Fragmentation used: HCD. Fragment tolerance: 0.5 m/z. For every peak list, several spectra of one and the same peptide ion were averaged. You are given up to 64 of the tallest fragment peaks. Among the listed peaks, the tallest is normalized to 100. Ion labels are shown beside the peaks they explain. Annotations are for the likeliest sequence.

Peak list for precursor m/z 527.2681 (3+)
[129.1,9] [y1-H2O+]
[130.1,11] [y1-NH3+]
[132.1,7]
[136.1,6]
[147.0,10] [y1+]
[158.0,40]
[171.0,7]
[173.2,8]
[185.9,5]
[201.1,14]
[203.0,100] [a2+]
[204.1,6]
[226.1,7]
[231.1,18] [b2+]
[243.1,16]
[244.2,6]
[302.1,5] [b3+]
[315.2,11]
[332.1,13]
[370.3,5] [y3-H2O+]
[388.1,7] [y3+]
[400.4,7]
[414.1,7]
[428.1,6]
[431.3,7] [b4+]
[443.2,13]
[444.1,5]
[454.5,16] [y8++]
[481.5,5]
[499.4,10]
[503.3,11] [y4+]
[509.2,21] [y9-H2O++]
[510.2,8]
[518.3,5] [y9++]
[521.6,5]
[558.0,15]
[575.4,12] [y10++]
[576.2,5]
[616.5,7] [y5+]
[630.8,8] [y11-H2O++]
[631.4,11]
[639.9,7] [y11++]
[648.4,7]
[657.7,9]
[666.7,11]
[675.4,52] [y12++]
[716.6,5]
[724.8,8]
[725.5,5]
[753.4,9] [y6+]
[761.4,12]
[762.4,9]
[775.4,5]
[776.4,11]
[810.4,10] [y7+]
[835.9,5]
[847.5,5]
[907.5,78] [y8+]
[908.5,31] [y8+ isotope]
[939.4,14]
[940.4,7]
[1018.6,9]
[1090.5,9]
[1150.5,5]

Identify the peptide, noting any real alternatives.
MVAENQPGHIDQIK
Assignment confidence: 0.99

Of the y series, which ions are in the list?
y1, y3, y4, y5, y6, y7, y8, y9, y10, y11 and y12.